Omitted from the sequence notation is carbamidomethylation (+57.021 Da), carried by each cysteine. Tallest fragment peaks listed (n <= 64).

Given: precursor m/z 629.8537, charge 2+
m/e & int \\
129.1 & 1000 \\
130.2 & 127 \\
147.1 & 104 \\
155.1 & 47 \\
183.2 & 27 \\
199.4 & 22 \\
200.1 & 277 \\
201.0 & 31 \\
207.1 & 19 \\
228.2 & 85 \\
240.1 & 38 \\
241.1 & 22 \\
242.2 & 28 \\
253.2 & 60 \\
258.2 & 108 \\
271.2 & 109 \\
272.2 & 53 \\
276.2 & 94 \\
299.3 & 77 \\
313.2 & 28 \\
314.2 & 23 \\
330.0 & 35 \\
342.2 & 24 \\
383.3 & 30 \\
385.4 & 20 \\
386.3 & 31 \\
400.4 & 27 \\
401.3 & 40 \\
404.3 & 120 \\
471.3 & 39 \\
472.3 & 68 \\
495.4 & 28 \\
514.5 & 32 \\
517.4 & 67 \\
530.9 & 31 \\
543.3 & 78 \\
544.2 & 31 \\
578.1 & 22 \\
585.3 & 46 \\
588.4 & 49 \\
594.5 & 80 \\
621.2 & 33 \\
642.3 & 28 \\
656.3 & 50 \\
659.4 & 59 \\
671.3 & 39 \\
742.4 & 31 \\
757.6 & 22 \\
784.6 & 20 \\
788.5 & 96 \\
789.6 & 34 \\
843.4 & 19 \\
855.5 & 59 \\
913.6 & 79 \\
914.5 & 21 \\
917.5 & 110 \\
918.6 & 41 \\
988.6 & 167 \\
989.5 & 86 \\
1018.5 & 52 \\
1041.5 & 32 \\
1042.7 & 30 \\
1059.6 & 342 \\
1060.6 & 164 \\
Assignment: AKAAEEAALKEK
Match confidence: confident
Mass error: -0.0 ppm
Bonds covered: 10 of 11
Neutral mass: 1257.693 Da
Peak identities: 129.1 -> y1-H2O | 147.1 -> y1 | 183.2 -> b2-NH3 | 200.1 -> b2 | 253.2 -> b3-H2O | 258.2 -> y2-H2O | 271.2 -> b3 | 276.2 -> y2 | 342.2 -> b4 | 386.3 -> y3-H2O | 404.3 -> y3 | 471.3 -> b5 | 517.4 -> y4 | 588.4 -> y5 | 659.4 -> y6 | 671.3 -> b7 | 742.4 -> b8 | 788.5 -> y7 | 789.6 -> y7 iso1 | 855.5 -> b9 | 917.5 -> y8 | 918.6 -> y8 iso1 | 988.6 -> y9 | 989.5 -> y9 iso1 | 1041.5 -> y10-H2O | 1059.6 -> y10 | 1060.6 -> y10 iso1

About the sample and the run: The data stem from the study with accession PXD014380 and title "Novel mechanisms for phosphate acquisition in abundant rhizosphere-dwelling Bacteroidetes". The sample analysed here came from Flavobacterium sp. 316. Sample details: strain: DSM2064 (UW101); treatment: phosphate deplete; dose: 50 µM KH2PO4; medium: Minimal A medium with glucose. Digestion was done with trypsin. Mass spectrometer used: Orbitrap Fusion ETD. Fragment masses are of low resolution, good to about 0.5 m/z.